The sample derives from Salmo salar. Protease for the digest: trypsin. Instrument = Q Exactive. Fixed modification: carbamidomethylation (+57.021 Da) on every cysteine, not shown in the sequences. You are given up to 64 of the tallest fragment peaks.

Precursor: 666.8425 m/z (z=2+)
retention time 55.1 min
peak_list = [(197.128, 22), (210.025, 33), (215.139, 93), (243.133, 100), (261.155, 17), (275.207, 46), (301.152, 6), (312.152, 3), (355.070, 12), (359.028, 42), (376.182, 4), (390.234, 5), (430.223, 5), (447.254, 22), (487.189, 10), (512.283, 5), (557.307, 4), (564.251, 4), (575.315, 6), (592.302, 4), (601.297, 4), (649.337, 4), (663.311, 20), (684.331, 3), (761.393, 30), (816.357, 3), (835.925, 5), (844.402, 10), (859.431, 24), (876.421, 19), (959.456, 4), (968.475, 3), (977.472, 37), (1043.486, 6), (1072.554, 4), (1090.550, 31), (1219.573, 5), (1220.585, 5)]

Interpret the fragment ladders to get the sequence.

A neutral mass of 1331.670 Da follows from the precursor at m/z 666.8425 with charge 2+.

Here is the y series, read from the C-terminus and starting from water plus a proton (19.018):
y2 275.207: +256.189 = a mass that would fit K + K
y3 390.234: +115.027 = a mass that would fit D
y4 447.254: +57.020 = G
y5 575.315: +128.061 = Q
y6 761.393: +186.078 = W
y7 876.421: +115.028 = D
y8 977.472: +101.051 = T
y9 1090.550: +113.078 = L/I
Delta mass, final y ion to intact peptide (MH+): 242.13 = perhaps E + L/I, or K + N (order unknown)

What the steps support is [242.13 Da]LTDWQG[115.027 Da][256.189 Da]; they leave the rest open. Any L could be I.

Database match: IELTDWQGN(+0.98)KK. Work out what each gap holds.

242.13 Da is IE, whose residues add up to 242.127.
115.027 Da is N(+0.98), whose residues add up to 115.027.
256.189 Da is KK, whose residues add up to 256.190.
Its calculated mass is 1331.672 Da, and the precursor gives 1331.670.

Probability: 0.95
Fragment ions:
* 215.14 = a2
* 243.13 = b2
* 275.21 = y2
* 301.15 = int GN(+0.98)K
* 390.23 = y3
* 430.22 = y4-NH3
* 447.25 = y4
* 575.32 = y5
* 601.30 = y10-H2O++
* 761.39 = y6
* 876.42 = y7
* 959.46 = y8-H2O
* 977.47 = y8
* 1072.55 = y9-H2O
* 1090.55 = y9